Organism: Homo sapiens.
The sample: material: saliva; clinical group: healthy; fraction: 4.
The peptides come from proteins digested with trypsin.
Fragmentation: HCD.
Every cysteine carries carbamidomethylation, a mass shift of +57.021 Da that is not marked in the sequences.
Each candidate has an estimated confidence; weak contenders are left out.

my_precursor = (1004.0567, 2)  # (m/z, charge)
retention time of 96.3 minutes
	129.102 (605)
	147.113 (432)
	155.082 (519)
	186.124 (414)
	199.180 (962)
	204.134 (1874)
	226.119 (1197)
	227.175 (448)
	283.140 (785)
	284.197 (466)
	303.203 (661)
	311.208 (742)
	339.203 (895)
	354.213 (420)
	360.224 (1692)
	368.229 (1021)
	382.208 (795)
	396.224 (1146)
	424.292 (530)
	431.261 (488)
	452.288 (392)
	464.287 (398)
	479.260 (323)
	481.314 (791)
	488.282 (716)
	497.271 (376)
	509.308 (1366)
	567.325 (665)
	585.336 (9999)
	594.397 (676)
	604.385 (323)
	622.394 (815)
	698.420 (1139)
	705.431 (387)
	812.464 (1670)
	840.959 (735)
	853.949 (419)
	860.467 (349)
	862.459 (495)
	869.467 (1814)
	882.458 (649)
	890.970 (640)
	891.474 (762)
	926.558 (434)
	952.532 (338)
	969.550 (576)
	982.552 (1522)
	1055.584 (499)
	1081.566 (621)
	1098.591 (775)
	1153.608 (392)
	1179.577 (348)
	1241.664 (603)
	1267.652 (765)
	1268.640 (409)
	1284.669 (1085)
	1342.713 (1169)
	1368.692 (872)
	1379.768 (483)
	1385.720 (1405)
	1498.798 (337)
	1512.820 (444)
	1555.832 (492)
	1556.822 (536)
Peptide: LLGPAGLTWERN(deam)LPGAGVGK (0.80); alternatively LLGPAGLTWER(cit)NLPGAGVGK (0.15)
Too few site-determining ions to place the modification firmly.
Organism: Homo sapiens | Observed mass: 2006.099 Da
Interpreted peaks for the first candidate:
	129.102 (605) y1-H2O
	147.113 (432) y1
	155.082 (519) int GP
	186.124 (414) y2-H2O
	199.180 (962) a2
	204.134 (1874) y2
	226.119 (1197) int GPA
	227.175 (448) b2
	283.140 (785) int GPAG
	284.197 (466) b3
	303.203 (661) y3
	311.208 (742) ?
	339.203 (895) int LGPA
	354.213 (420) ?
	360.224 (1692) y4
	368.229 (1021) ?
	382.208 (795) int PGAGV
	396.224 (1146) ?
	424.292 (530) a5
	431.261 (488) y5
	452.288 (392) b5
	464.287 (398) ?
	479.260 (323) ?
	481.314 (791) a6
	488.282 (716) y6
	497.271 (376) ?
	509.308 (1366) b6
	567.325 (665) ?
	585.336 (9999) y7
	594.397 (676) a7
	604.385 (323) b7-H2O
	622.394 (815) b7
	698.420 (1139) y8
	705.431 (387) b8-H2O
	812.464 (1670) ?
	840.959 (735) ?
	853.949 (419) y17-NH3++
	860.467 (349) ?
	862.459 (495) y17++
	869.467 (1814) ?
	882.458 (649) y18-NH3++
	890.970 (640) y18++
	891.474 (762) y18++ isotope
	926.558 (434) ?
	952.532 (338) ?
	969.550 (576) y10
	982.552 (1522) ?
	1055.584 (499) ?
	1081.566 (621) y11-NH3
	1098.591 (775) y11
	1153.608 (392) ?
	1179.577 (348) ?
	1241.664 (603) ?
	1267.652 (765) y12-NH3
	1268.640 (409) ?
	1284.669 (1085) y12
	1342.713 (1169) ?
	1368.692 (872) y13-NH3
	1379.768 (483) ?
	1385.720 (1405) y13
	1498.798 (337) y14
	1512.820 (444) ?
	1555.832 (492) y15
	1556.822 (536) y15 isotope